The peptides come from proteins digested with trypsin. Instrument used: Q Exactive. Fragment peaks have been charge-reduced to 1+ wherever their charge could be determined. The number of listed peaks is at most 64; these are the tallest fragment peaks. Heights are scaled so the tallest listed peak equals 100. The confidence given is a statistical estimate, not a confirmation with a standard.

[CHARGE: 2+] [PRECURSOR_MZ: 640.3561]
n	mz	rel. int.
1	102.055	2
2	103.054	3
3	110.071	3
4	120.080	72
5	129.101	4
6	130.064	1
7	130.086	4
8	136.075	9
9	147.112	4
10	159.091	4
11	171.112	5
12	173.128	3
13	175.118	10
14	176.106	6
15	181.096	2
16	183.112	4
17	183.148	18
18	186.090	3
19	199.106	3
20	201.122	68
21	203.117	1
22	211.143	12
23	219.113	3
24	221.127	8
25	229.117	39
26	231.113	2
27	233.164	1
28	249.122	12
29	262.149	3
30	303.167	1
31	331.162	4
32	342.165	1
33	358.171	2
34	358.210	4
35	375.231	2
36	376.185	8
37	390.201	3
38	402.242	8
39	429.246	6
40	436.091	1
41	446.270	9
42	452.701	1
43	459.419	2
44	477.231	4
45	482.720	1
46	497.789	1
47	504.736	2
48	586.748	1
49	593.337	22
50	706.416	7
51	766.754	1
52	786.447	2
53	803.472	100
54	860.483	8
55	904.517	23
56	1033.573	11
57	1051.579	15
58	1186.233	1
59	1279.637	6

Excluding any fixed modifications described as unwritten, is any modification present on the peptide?
Modifications to report: none.

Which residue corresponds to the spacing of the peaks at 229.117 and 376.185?
A gap of 147.068 fits phenylalanine (F), residue mass 147.068.

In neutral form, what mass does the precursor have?
Evaluating 2 × (m/z − 1.00728) gives 1278.698 Da.

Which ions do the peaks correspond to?
175.118 → y1 +R
262.149 → y2 +S
375.231 → y3 +I
446.270 → y4 +A
593.337 → y5 +F
706.416 → y6 +I
803.472 → y7 +P
402.242 → y7++
904.517 → y8 +T
1051.579 → y9 +F
229.117 → b2 +DL
376.185 → b3 +F
477.231 → b4 +T
358.210 → y3-NH3
429.246 → y4-NH3
786.447 → y7-NH3
1033.573 → y9-H2O
358.171 → b3-H2O
201.122 → a2
171.112 → internal-TP-CO
181.096 → internal-TP-H2O
183.148 → internal-PI-CO
199.106 → internal-TP
211.143 → internal-PI
219.113 → internal-FA
221.127 → internal-FT-CO
231.113 → internal-FT-H2O
249.122 → internal-FT
120.080 → immonium F

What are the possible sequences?
DLFTPIFAISR [99%]